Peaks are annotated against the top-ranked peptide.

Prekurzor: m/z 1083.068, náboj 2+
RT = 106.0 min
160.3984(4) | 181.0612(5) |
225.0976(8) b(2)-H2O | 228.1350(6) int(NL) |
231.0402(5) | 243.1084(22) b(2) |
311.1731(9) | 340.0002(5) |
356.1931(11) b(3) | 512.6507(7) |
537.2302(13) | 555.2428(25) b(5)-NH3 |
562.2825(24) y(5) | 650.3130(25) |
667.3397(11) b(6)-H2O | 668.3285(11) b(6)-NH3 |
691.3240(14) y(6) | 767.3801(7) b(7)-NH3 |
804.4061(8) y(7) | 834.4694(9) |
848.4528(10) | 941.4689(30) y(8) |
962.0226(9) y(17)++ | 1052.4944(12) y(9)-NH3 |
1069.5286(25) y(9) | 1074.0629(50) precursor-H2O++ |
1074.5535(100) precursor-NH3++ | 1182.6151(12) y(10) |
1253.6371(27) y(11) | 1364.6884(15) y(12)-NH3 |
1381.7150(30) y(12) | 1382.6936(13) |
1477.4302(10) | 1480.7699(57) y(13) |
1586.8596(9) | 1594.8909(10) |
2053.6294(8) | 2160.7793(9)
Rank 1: QNLDTIVQAIQHIEGTQEK (prob. 99%)
Elemental formula: C92H153N27O33
Calculated monoisotopic mass: 2164.1124 Da
Intensity explained: 77%
Cleavages seen: 11 of 18
Protein: Transcription factor AP-4 (TFAP4, Q01664)
Protein positions: 267-285
Organism: Homo sapiens
Order taken from the database: Q1-N2, D4-I6, G15-K19

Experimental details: Biological source: Homo sapiens. Proteins were digested with trypsin. Fragmentation used: HCD.